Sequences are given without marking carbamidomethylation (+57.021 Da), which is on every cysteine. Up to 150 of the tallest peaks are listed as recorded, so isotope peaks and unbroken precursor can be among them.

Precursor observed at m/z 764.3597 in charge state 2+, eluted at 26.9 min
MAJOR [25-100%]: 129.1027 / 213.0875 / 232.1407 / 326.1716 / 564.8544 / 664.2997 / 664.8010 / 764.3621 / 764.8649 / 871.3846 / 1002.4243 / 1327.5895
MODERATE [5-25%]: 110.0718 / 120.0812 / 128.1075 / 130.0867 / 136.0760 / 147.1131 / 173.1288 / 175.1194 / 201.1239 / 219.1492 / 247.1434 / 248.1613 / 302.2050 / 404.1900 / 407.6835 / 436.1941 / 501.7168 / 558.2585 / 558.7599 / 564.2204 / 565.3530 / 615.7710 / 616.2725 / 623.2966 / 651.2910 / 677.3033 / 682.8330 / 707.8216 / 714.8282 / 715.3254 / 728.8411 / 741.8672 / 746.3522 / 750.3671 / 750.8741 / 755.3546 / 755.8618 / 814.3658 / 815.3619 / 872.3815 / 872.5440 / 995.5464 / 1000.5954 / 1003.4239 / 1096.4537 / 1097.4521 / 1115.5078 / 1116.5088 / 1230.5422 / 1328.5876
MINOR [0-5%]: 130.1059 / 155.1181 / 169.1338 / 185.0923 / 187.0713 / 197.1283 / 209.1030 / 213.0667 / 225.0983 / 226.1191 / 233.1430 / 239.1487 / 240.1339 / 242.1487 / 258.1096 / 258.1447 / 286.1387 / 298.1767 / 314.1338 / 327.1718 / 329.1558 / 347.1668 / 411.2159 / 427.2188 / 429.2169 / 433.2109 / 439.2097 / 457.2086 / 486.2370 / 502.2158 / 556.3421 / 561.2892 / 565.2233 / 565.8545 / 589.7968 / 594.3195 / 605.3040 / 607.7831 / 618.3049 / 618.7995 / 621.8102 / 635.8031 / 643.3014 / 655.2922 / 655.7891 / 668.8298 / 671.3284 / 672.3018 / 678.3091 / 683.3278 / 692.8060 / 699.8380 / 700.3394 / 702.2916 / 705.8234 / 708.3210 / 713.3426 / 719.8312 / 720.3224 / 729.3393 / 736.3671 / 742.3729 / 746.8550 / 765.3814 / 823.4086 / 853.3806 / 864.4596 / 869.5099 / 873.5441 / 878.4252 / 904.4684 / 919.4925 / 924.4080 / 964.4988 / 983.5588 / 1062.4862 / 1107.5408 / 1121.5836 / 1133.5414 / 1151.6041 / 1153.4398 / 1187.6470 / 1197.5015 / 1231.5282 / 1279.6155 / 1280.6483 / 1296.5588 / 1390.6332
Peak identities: y1 (175.12), y2 (232.14), y3 (347.17), y4 (404.19), y5 (564.22), y6 (677.30), y7 (814.37), y7++ (407.68), y8 (871.38), y8++ (436.19), y9 (1002.42), y9++ (501.72), y10 (1115.51), y10++ (558.26), y11 (1230.54), y11++ (615.77), y12 (1327.59), y12++ (664.30), y13++ (714.83), b2 (201.12), b3 (298.18), b9 (964.50), y3-H2O (329.16), y12-H2O++ (655.29), y13-H2O++ (705.82), a2 (173.13), prec-H2O++ (755.35), prec++ (764.36), internal-PD-CO (185.09), internal-PD (213.09), internal-TPD (314.13), internal-PDL (326.17), internal-TPDL (427.22), internal-LMGH (439.21), internal-PDLM (457.21), internal-PDLMGH (651.29), imm. H (110.07), y2 iso1 (233.14), internal-PDL iso1 (327.17), y9++ iso1 (502.22), y10++ iso1 (558.76), y5 iso1 (565.22), y11++ iso1 (616.27), y12-H2O++ iso1 (655.79), y12++ iso1 (664.80), y6 iso1 (678.31), y13++ iso1 (715.33), prec-H2O++ iso1 (755.86), prec++ iso1 (764.86), y7 iso1 (815.36), y8 iso1 (872.38), y9 iso1 (1003.42), y10 iso1 (1116.51), y12 iso1 (1328.59)
Likeliest peptide: VTPDLMGHLCGN(+0.98)GR (prob. 99%)
Modified residues: deamidation on N12
Elemental formula: C62H102N20O21S2
Monoisotopic mass: 1526.6970 Da
Precursor mass error: +5.1 ppm
Explained intensity: 66%
Bond coverage: 13 of 13
Observed mass: 1526.705 Da
Residues the ladder does not order: none

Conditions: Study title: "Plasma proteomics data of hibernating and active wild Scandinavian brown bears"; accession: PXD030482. The material is from Ursus arctos arctos. EDTA plasma denatured with deoxycholate, reduced, alkylated, 50K MWCO filtration, permeate trypsin digested, StageTip desalted; nanoLC (C18, 60 min gradient) Q Exactive HF, data-dependent top-20 HCD, positive mode. Experimental condition: material: blood plasma (EDTA); extract: 50K MWCO filter permeate. Digestion of the proteins employed trypsin. The mass spectrometer used was Q Exactive HF, with HCD as the fragmentation method.